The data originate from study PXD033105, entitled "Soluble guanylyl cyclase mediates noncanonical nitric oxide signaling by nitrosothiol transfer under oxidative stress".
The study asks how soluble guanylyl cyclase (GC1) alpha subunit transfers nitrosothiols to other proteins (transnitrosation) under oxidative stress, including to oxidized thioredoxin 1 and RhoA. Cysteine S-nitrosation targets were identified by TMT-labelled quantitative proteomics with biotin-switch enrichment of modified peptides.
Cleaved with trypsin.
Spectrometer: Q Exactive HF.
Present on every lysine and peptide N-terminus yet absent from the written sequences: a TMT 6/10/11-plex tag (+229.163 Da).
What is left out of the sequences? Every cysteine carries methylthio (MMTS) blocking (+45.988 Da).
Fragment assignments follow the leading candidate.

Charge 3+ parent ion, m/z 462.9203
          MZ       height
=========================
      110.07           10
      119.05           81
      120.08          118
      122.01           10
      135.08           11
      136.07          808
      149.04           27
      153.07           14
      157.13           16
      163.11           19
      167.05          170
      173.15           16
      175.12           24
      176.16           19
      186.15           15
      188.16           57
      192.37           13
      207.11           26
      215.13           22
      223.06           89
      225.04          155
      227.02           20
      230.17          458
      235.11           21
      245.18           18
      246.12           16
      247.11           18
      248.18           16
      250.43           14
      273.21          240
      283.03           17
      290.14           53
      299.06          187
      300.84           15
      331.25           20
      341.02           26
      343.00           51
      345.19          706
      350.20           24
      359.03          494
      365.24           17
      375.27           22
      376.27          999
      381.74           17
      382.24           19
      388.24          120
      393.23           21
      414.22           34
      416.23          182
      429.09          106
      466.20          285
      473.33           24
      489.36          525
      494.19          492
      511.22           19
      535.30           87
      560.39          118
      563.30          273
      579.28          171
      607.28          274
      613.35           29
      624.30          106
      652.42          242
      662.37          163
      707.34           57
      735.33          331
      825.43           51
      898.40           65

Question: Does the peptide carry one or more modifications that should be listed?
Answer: No, there is none to report.

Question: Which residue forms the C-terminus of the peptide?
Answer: K (lysine).

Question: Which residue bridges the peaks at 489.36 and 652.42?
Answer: The spacing of 163.06 matches tyrosine (Y), whose residue mass is 163.06.

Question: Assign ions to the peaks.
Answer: [(136.07, "Y immonium"), (230.17, "cleaved tag"), (245.18, "y2²⁺"), (345.19, "b1"), (376.27, "y1"), (466.20, "a2"), (489.36, "y2"), (494.19, "b2"), (579.28, "a3"), (607.28, "b3"), (652.42, "y3"), (707.34, "a4"), (735.33, "b4"), (898.40, "b5")]

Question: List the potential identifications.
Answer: DCIQYIK
Posterior probability: 0.90

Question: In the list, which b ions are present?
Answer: b1, b2, b3, b4 and b5.